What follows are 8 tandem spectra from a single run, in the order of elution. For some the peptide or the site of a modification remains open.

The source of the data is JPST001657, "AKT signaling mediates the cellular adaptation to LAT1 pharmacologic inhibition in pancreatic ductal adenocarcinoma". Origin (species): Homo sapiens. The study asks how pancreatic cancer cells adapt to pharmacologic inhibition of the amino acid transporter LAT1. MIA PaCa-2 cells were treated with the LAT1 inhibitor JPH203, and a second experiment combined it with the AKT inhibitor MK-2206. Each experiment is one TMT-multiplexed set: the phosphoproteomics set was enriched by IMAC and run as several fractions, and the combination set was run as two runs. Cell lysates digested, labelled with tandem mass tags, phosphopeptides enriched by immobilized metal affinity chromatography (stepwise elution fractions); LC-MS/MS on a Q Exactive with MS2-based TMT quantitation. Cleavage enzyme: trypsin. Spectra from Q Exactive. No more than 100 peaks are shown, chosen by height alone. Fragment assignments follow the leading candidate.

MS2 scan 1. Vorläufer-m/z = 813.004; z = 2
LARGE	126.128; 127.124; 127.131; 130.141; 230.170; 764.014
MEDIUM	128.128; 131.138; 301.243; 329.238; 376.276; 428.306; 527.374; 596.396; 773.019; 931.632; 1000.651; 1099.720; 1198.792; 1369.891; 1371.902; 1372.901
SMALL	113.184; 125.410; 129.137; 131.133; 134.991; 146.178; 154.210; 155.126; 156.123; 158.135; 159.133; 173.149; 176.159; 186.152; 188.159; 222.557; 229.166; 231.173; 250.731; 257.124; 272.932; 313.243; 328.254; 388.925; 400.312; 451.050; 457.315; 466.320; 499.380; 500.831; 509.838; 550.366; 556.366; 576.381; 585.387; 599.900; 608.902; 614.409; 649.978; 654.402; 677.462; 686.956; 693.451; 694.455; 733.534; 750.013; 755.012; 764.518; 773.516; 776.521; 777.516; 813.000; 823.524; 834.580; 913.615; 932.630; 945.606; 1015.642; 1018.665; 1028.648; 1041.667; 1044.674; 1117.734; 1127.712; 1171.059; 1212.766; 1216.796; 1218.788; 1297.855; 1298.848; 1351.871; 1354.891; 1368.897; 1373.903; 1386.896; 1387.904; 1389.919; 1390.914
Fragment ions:
- 127.131: reporter ion
- 130.141: reporter ion
- 764.014: parent-H3PO4++
- 230.170: intact tag
- 126.128: reporter ion
- 127.124: reporter ion
- 329.238: b1
- 131.138: reporter ion
- 301.243: a1
- 931.632: y4
- 428.306: b2
- 596.396: b4-H3PO4
- 128.128: reporter ion
- 1198.792: y7-H3PO4
- 1099.720: y6-H3PO4
- 376.276: y1
- 527.374: b3
- 1000.651: y5-H3PO4
- 466.320: y4++
- 400.312: a2
- 599.900: y7-H3PO4++
- 733.534: y2
- 834.580: y3
- 499.380: a3
- 550.366: y6-H3PO4++
- 764.518: parent-H3PO4++ isotope
- 813.000: parent++
- 131.133: reporter ion
- 500.831: y5-H3PO4++
- 913.615: y4-H2O
- 576.381: b7-H3PO4++
- 457.315: y4-H2O++
- 693.451: b5-H3PO4
- 932.630: y4 isotope
- 129.137: reporter ion
- 556.366: internal-PTK(tmt)
- 231.173: intact tag isotope
Putative IDs:
1. (tmt)-VVVS(ph)PTK(tmt)K(tmt) (prob. 0.99)
Calculated monoisotopic mass: 1623.9933 Da; Explained intensity: 75%; Protein: Nucleolin (NCL, P19338); Position in protein: 64-71; Protein's organism: Homo sapiens

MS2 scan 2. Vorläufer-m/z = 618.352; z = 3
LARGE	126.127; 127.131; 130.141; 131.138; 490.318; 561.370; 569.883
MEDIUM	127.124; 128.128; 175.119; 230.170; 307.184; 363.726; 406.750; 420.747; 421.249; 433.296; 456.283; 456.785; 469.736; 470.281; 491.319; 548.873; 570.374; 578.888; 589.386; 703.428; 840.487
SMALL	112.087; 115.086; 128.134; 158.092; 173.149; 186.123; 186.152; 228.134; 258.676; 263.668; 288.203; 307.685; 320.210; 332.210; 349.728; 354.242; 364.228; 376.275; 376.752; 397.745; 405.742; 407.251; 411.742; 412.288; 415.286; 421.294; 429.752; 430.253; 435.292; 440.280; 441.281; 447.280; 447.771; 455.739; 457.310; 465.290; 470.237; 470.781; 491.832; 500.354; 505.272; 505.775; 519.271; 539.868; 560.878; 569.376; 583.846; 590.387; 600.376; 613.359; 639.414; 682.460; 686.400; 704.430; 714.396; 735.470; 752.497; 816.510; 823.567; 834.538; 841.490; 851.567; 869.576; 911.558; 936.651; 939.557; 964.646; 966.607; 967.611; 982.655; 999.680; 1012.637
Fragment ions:
- 127.131: reporter ion
- 126.127: reporter ion
- 130.141: reporter ion
- 131.138: reporter ion
- 490.318: y3
- 127.124: reporter ion
- 420.747: b6-H3PO4++
- 230.170: intact tag
- 128.128: reporter ion
- 307.184: b4-H3PO4++
- 703.428: y5
- 421.249: b6-H3PO4++ isotope
- 589.386: y4
- 433.296: y2
- 469.736: b6++
- 840.487: b6-H3PO4
- 363.726: b5-H3PO4++
- 491.319: y3 isotope
- 470.281: b7-H3PO4++
- 376.275: y1
- 440.280: b2-NH3
- 470.237: b6++ isotope
- 816.510: y6
- 307.685: b4-H3PO4++ isotope
- 470.781: b7-H3PO4++ isotope
- 590.387: y4 isotope
- 704.430: y5 isotope
- 457.310: b2
- 686.400: y5-NH3
- 112.087: imm(R-NH3)
- 613.359: b4-H3PO4
- 841.490: b6-H3PO4 isotope
- 415.286: y2-H2O
- 939.557: b7-H3PO4
- 583.846: b9-H3PO4++
- 364.228: b5-H3PO4++ isotope
- 519.271: b7++
- 263.668: b3-H2O++
- 128.134: reporter ion
Putative IDs:
1. (tmt)-RASS(ph)LNVLNVGGK(tmt) (prob. 0.60)
2. (tmt)-RAS(ph)SLNVLNVGGK(tmt) (prob. 0.40)

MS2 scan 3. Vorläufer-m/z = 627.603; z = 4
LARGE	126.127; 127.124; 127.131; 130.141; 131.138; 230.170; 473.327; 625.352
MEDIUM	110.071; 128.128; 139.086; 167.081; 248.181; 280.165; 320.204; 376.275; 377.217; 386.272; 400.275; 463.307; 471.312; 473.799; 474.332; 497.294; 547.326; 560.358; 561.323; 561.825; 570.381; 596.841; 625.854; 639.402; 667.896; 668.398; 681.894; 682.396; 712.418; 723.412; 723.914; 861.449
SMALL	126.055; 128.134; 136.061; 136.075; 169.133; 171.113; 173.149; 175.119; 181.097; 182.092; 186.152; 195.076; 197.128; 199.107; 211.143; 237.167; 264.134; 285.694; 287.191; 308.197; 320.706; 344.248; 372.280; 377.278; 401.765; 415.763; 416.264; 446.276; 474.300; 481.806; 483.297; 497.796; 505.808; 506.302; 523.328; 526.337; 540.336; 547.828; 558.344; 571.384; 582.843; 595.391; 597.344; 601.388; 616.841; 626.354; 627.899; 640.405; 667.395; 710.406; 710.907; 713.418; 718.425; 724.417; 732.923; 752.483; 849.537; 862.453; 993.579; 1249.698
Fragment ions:
- 130.141: reporter ion
- 127.131: reporter ion
- 230.170: intact tag
- 131.138: reporter ion
- 127.124: reporter ion
- 126.127: reporter ion
- 473.327: y2
- 625.352: b9++
- 376.275: y1
- 625.854: b9++ isotope
- 561.323: b7++
- 128.128: reporter ion
- 596.841: b8++
- 561.825: b7++ isotope
- 723.412: b11-H2O++
- 639.402: y4-H3PO4
- 681.894: b10++
- 110.071: imm(H)
- 473.799: y7-H3PO4++
- 570.381: y3
- 497.294: b6++
- 723.914: b11-H2O++ isotope
- 320.204: y4-H3PO4++
- 474.332: y2 isotope
- 682.396: b10++ isotope
- 386.272: b1
- 285.694: y3++
- 415.763: b5++
- 506.302: b2-NH3
- 752.483: y5-H3PO4
- 136.075: imm(Y)
- 128.134: reporter ion
- 171.113: internal-GL
- 597.344: b8++ isotope
- 523.328: b2
- 474.300: y7-H3PO4++ isotope
- 237.167: y2++
- 377.278: y1 isotope
- 497.796: b6++ isotope
- 626.354: b9++ 2nd isotope
- 181.097: internal-TP-H2O
- 849.537: y6-H3PO4
- 320.706: y4-H3PO4++ isotope
- 416.264: b5++ isotope
- 199.107: internal-TP
- 1249.698: b9
- 616.841: b9-NH3++
- 211.143: internal-PL
- 993.579: b6
- 724.417: b11-H2O++ 2nd isotope
- 571.384: y3 isotope
- 308.197: internal-PPL
- 640.405: y4-H3PO4 isotope
Putative IDs:
1. (tmt)-RHPPLYQAGLTPPLS(ph)PPK(tmt) (prob. 0.99)
Calculated monoisotopic mass: 2506.3867 Da; Explained intensity: 75%; Protein: Proline-rich protein 12 (PRR12, Q9ULL5); Position in protein: 1294-1311; Protein's organism: Homo sapiens

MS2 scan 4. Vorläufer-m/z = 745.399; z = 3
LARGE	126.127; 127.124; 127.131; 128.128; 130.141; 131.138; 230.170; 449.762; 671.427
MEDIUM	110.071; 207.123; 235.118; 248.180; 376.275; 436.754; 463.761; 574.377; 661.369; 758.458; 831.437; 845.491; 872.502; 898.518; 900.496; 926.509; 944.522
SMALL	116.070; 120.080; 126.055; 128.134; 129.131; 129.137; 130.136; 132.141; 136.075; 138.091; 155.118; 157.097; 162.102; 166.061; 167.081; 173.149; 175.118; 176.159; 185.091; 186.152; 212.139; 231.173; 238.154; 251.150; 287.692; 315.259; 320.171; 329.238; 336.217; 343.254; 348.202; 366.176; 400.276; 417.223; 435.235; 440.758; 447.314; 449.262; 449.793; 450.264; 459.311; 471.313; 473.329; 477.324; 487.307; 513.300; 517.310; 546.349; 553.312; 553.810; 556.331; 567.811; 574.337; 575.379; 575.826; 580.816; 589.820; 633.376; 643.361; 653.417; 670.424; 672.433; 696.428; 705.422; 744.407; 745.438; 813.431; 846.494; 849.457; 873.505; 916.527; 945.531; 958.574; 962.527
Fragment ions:
- 131.138: reporter ion
- 127.131: reporter ion
- 671.427: y4
- 230.170: intact tag
- 127.124: reporter ion
- 130.141: reporter ion
- 126.127: reporter ion
- 128.128: reporter ion
- 110.071: imm(H)
- 574.377: y3
- 376.275: y1
- 845.491: y6
- 831.437: b7-H3PO4
- 944.522: b8-H3PO4
- 758.458: y5
- 661.369: b5
- 477.324: y2
- 343.254: b1
- 487.307: b3
- 958.574: y7
- 315.259: a1
- 672.433: y4 isotope
- 574.337: b4
- 400.276: b2
- 348.202: internal-IPH
- 128.134: reporter ion
- 287.692: y3++
- 459.311: a3
- 653.417: y4-H2O
- 589.820: b10-H3PO4++
- 132.141: reporter ion isotope
- 231.173: intact tag isotope
- 633.376: a5
- 556.331: b4-H2O
- 846.494: y6 isotope
- 129.131: reporter ion
- 575.379: y3 isotope
- 336.217: y4++
- 945.531: b8-H3PO4 isotope
- 129.137: reporter ion
- 643.361: b5-H2O
- 130.136: reporter ion
- 435.235: internal-PHLS
Putative IDs:
1. (tmt)-LGSSSTS(ph)IPHLSSPPTK(tmt) (prob. 0.75)
2. (tmt)-LGSSST(ph)SIPHLSSPPTK(tmt) (prob. 0.20)
Protein: Transient receptor potential cation channel subfamily M member 7 (TRPM7, Q96QT4); Position in protein: 1384-1400; Protein's organism: Homo sapiens

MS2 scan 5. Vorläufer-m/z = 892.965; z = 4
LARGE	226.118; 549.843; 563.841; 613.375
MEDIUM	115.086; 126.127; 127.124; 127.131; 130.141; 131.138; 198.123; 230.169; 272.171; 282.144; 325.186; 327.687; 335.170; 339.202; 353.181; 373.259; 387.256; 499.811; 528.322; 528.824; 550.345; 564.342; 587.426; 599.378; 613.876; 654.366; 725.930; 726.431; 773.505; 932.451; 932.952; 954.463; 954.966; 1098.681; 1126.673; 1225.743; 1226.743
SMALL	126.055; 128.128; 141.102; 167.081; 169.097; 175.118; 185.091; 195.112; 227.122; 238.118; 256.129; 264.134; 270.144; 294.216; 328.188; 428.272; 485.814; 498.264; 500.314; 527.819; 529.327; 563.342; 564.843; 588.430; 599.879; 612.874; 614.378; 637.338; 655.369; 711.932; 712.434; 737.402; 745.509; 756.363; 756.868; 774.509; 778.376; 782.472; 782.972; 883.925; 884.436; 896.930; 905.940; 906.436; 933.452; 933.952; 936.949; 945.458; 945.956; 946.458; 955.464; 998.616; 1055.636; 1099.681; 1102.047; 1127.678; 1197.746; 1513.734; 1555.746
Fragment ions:
- 563.841: b6++
- 613.375: b7++
- 226.118: internal-PQ
- 528.322: b5++
- 564.342: b6++ isotope
- 613.876: b7++ isotope
- 725.930: b9++
- 127.131: reporter ion
- 130.141: reporter ion
- 126.127: reporter ion
- 587.426: b1
- 1126.673: b6
- 1225.743: b7
- 272.171: y2
- 726.431: b9++ isotope
- 327.687: y5++
- 654.366: y5
- 773.505: b2
- 528.824: b5++ isotope
- 353.181: internal-PPSA
- 499.811: b4++
- 131.138: reporter ion
- 282.144: internal-PPS
- 127.124: reporter ion
- 230.169: intact tag
- 954.966: y18-H3PO4++ isotope
- 387.256: b2++
- 198.123: internal-PQ-CO
- 325.186: internal-VPQ
- 1226.743: b7 isotope
- 339.202: internal-PQL
- 1098.681: a6
- 954.463: y18-H3PO4++
- 1055.636: b5
- 745.509: a2
- 1127.678: b6 isotope
- 175.118: y1
- 1197.746: a7
- 782.472: b10++
- 128.128: reporter ion
- 238.118: internal-PSA-H2O
- 428.272: y3
- 195.112: internal-PP
- 167.081: internal-PS-H2O
- 328.188: y5++ isotope
- 169.097: internal-AP
- 264.134: internal-PPS-H2O
- 614.378: b7++ 2nd isotope
- 774.509: b2 isotope
- 294.216: b1++
- 782.972: b10++ isotope
- 955.464: y18-H3PO4++ 2nd isotope
- 637.338: y5-NH3
- 564.843: b6++ 2nd isotope
- 185.091: internal-PS
- 998.616: b4
- 256.129: internal-PSA
- 905.940: y17-H3PO4++
- 906.436: y17-H3PO4++ isotope
- 529.327: b5++ 2nd isotope
- 270.144: internal-PAT
- 500.314: b4++ isotope
- 737.402: y6-H3PO4
- 778.376: y14-H3PO4++
- 141.102: internal-AP-CO
- 655.369: y5 isotope
- 588.430: b1 isotope
- 227.122: internal-PQ isotope
- 1099.681: a6 isotope
- 1555.746: y14-H3PO4
Putative IDs:
1. (tmt)-K(tmt)WPQGAVPQLPPSAPATSEMTTT(ph)PERPR (prob. 0.98)
Calculated monoisotopic mass: 3567.8315 Da; Explained intensity: 78%; Protein: Multifunctional protein CAD (CAD, P27708); Position in protein: 1811-1838; Protein's organism: Homo sapiens

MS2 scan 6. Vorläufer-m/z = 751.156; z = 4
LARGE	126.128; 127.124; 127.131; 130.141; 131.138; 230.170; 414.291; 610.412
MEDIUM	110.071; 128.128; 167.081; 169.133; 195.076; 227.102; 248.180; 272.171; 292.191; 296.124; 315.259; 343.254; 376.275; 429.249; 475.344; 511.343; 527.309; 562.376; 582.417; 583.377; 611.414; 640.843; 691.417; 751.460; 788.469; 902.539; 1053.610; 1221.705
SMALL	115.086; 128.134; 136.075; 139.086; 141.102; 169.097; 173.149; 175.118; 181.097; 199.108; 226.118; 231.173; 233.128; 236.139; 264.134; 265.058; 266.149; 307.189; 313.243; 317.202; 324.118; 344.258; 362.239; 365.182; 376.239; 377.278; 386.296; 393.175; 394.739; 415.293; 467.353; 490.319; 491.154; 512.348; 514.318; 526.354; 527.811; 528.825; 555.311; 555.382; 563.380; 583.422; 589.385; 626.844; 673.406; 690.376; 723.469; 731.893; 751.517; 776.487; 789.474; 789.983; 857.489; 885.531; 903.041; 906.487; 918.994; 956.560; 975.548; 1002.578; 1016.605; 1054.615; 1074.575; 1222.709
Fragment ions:
- 230.170: intact tag
- 127.131: reporter ion
- 610.412: b4
- 414.291: b2
- 130.141: reporter ion
- 126.128: reporter ion
- 127.124: reporter ion
- 131.138: reporter ion
- 376.275: y1
- 562.376: y3
- 582.417: a4
- 343.254: b1
- 511.343: b3
- 128.128: reporter ion
- 611.414: b4 isotope
- 1053.610: y8-H3PO4
- 583.377: internal-PQK(tmt)
- 527.309: y8-H3PO4++
- 788.469: y5
- 315.259: a1
- 691.417: y4
- 475.344: y2
- 751.460: internal-PQK(tmt)PA
- 902.539: y13-H3PO4++
- 1221.705: y10-H3PO4
- 429.249: y6-H3PO4++
- 227.102: internal-PE
- 199.108: internal-PE-CO
- 226.118: internal-PQ
- 583.422: a4 isotope
- 1054.615: y8-H3PO4 isotope
- 776.487: b6-H3PO4
- 266.149: internal-PAP
- 415.293: b2 isotope
- 563.380: y3 isotope
- 169.097: internal-AP
- 857.489: y6-H3PO4
- 956.560: y7-H3PO4
- 903.041: y13-H3PO4++ isotope
- 231.173: intact tag isotope
- 673.406: y4-H2O
- 526.354: internal-K(tmt)PA
- 265.058: internal-PS(ph)
- 377.278: y1 isotope
- 394.739: y5++
- 1002.578: b8-H3PO4
- 512.348: b3 isotope
- 527.811: y8-H3PO4++ isotope
- 789.983: y11-H3PO4++
- 789.474: y5 isotope
- 386.296: a2
- 491.154: internal-PS(ph)PE
- 128.134: reporter ion
- 141.102: internal-AP-CO
- 1222.709: y10-H3PO4 isotope
- 344.258: b1 isotope
Putative IDs:
1. (tmt)-LAPVPS(ph)PEPQK(tmt)PAPVS(ph)PESVK(tmt) (prob. 0.99)
Calculated monoisotopic mass: 3000.5947 Da; Explained intensity: 76%; Protein: Chromosome alignment-maintaining phosphoprotein 1 (CHAMP1, Q96JM3); Position in protein: 199-219; Protein's organism: Homo sapiens

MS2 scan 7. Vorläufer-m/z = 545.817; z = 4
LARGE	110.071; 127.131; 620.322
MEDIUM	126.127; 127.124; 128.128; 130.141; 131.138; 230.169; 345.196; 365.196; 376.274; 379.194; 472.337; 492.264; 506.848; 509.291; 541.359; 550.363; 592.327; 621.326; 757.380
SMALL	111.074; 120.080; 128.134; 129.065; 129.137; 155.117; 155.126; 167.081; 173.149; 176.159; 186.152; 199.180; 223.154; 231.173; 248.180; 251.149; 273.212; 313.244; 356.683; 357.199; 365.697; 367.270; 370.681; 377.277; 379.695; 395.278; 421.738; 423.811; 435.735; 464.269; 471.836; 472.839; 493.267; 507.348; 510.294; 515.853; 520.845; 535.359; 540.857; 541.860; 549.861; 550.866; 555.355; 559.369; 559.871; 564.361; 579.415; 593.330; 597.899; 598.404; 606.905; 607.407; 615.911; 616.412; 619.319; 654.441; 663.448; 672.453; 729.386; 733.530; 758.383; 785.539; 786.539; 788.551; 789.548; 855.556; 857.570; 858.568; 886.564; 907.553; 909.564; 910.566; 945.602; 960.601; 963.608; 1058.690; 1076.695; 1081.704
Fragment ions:
- 110.071: imm(H)
- 620.322: b3
- 127.131: reporter ion
- 130.141: reporter ion
- 126.127: reporter ion
- 472.337: y4++
- 379.194: b4++
- 127.124: reporter ion
- 131.138: reporter ion
- 230.169: intact tag
- 492.264: b2
- 345.196: b1
- 550.363: y6-H3PO4++
- 592.327: a3
- 506.848: y5-H3PO4++
- 376.274: y1
- 757.380: b4
- 621.326: b3 isotope
- 128.128: reporter ion
- 472.839: y4++ isotope
- 464.269: a2
- 729.386: a4
- 379.695: b4++ isotope
- 550.866: y6-H3PO4++ isotope
- 120.080: imm(F)
- 223.154: internal-HL-CO
- 367.270: y2++
- 606.905: y7-H3PO4++
- 507.348: y5-H3PO4++ isotope
- 435.735: b5++
- 370.681: b4-NH3++
- 758.383: b4 isotope
- 111.074: imm(H) isotope
- 423.811: y3++
- 733.530: y2
- 251.149: internal-HL
- 377.277: y1 isotope
- 593.330: a3 isotope
- 128.134: reporter ion
- 607.407: y7-H3PO4++ isotope
- 493.267: b2 isotope
- 129.137: reporter ion
- 663.448: y8-H3PO4++
- 231.173: intact tag isotope
Putative IDs:
1. (tmt)-DFQHLISS(ph)PLK(tmt)K(tmt) (prob. 0.85)
2. (tmt)-DFQHLIS(ph)SPLK(tmt)K(tmt) (prob. 0.15)
Calculated monoisotopic mass: 2179.2375 Da; Explained intensity: 77%; Protein: Transcription termination factor 1 (TTF1, Q15361); Position in protein: 58-69; Protein's organism: Homo sapiens

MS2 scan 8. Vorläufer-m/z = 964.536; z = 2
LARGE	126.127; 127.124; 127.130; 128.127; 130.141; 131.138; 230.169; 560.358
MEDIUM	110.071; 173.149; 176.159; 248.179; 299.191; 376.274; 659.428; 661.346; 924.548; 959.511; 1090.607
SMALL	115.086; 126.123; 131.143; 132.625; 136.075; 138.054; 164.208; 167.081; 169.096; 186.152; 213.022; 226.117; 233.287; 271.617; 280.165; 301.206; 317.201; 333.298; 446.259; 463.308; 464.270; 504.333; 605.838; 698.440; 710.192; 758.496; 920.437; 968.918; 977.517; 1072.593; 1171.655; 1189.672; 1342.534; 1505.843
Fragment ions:
- 127.130: reporter ion
- 130.141: reporter ion
- 560.358: y3
- 230.169: intact tag
- 126.127: reporter ion
- 131.138: reporter ion
- 127.124: reporter ion
- 128.127: reporter ion
- 376.274: y1
- 659.428: y4
- 959.511: b8-H3PO4
- 661.346: b5-H3PO4
- 317.201: b1
- 1072.593: b9-H3PO4
- 463.308: y2
- 131.143: reporter ion
- 1171.655: b10-H3PO4
- 464.270: b2
- 446.259: b2-H2O
- 126.123: reporter ion
- 758.496: y5
Putative IDs:
1. (tmt)-SFT(ph)GGLGQLVVPSK(tmt) (prob. 0.90)
2. (tmt)-S(ph)FTGGLGQLVVPSK(tmt) (prob. 0.05)
Calculated monoisotopic mass: 1927.0586 Da; Explained intensity: 76%; Protein: TSC22 domain family protein 4 (TSC22D4, Q9Y3Q8); Position in protein: 165-178; Protein's organism: Homo sapiens